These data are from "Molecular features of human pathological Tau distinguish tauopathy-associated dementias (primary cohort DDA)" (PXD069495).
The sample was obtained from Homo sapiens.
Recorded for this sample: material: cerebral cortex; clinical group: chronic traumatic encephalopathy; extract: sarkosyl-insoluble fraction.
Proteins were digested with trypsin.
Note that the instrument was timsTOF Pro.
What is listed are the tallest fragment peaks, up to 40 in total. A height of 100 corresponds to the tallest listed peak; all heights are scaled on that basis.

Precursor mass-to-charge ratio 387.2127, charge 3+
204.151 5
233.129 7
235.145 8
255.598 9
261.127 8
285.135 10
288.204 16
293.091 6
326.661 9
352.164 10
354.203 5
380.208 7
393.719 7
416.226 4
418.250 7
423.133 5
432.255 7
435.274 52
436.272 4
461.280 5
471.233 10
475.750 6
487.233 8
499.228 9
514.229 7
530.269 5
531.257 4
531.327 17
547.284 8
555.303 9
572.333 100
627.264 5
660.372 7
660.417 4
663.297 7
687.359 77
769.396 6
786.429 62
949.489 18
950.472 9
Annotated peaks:
* 233.129 = int PY-CO
* 261.127 = int PY
* 285.135 = int HF
* 288.204 = y2+
* 352.164 = int VDH
* 393.719 = y6++
* 418.250 = y3-NH3+
* 435.274 = y3+
* 555.303 = y4-NH3+
* 572.333 = y4+
* 687.359 = y5+
* 769.396 = y6-NH3+
* 786.429 = y6+
* 949.489 = y7+
Leading candidate: LPYVDHFLR
Probability correct: 99%
PTMs: none | Chemical formula: C56H82N14O13 | Precursor error: -2.0 ppm | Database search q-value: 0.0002 | Neutral mass: 1158.616 Da